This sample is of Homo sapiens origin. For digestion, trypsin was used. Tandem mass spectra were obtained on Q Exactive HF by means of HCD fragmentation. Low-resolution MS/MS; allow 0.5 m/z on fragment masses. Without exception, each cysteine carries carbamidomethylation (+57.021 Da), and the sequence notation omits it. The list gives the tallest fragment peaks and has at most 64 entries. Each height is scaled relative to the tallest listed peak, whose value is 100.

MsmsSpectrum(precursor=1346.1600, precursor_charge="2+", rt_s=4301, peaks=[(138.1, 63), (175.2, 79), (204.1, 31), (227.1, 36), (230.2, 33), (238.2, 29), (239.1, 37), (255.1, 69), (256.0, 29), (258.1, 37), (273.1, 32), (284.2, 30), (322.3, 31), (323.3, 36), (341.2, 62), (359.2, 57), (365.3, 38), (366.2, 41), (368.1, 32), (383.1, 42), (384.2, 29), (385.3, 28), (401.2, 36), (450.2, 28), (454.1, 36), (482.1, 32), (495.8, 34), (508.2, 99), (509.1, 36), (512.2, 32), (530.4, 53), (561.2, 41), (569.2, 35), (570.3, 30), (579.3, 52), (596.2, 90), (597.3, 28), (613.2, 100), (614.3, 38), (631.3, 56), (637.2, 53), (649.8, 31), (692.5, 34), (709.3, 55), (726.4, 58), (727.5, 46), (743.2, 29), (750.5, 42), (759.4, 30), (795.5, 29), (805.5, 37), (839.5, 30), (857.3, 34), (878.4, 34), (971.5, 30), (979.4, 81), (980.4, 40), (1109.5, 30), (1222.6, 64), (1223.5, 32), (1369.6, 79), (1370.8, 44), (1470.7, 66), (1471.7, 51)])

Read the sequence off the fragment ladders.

Precursor: m/z 1346.1600; charge: 2+; neutral mass: 2690.305 Da.

y ladder (C-terminus first), start = water + proton (19.018):
y1 175.2: +156.2 = R
y2 322.3: +147.1 = F
y3 508.2: +185.9 = W
y4 637.2: +129.0 = E
y5 750.5: +113.3 = L/I
y6 878.4: +127.9 = K/Q
y7 979.4: +101.0 = T
y9 1222.6: +243.2 = a gap, perhaps D + K/Q, or E + N, or G + W, or R + S
y10 1369.6: +147.0 = F
y11 1470.7: +101.1 = T
MH+ minus the last y ion: 1220.6 = residues left unassigned

The b series goes from the N-terminus, and its starting value is a proton (1.007):
b? 273.1: +272.1 = residues left unassigned
b? 401.2: +128.1 = K/Q
b? 530.4: +129.2 = E
b? 631.3: +100.9 = T
b? 857.3: +226.0 = a gap, perhaps E + P, or L/I + L/I

Across the two ladders, b 857.3 to the complement of y 1470.7: 364.3 = residues left unassigned

Result: <272.1>(K/Q)ET<226.0><364.3>TF<243.2>T(K/Q)LEWFR, incomplete where a mass is shown. Mass does not tell L from I, so L stands for either.

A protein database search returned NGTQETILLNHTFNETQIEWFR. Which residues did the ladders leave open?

272.1 Da is NGT, whose residues add up to 272.112.
226.0 Da is IL, whose residues add up to 226.168.
364.3 Da is LNH, whose residues add up to 364.186.
243.2 Da is NE, whose residues add up to 243.086.
The whole peptide comes to 2690.309 Da, against 2690.305 measured.

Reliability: 99%
Ions assigned: 175.2 = y1 +R, 322.3 = y2 +F, 508.2 = y3 +W, 637.2 = y4 +E, 750.5 = y5 +I, 878.4 = y6 +Q, 979.4 = y7 +T, 1222.6 = y9 +NE, 1369.6 = y10 +F, 1470.7 = y11 +T, 273.1 = b3 +NGT, 401.2 = b4 +Q, 530.4 = b5 +E, 631.3 = b6 +T, 857.3 = b8 +IL, 971.5 = b17^2+, 795.5 = y12-H2O^2+, 255.1 = b3-H2O, 383.1 = b4-H2O, 512.2 = b5-H2O, 613.2 = b6-H2O, 839.5 = b8-H2O, 509.1 = y3 iso1, 614.3 = b6-H2O iso1, 980.4 = y7 iso1, 1223.5 = y9 iso1, 1471.7 = y11 iso1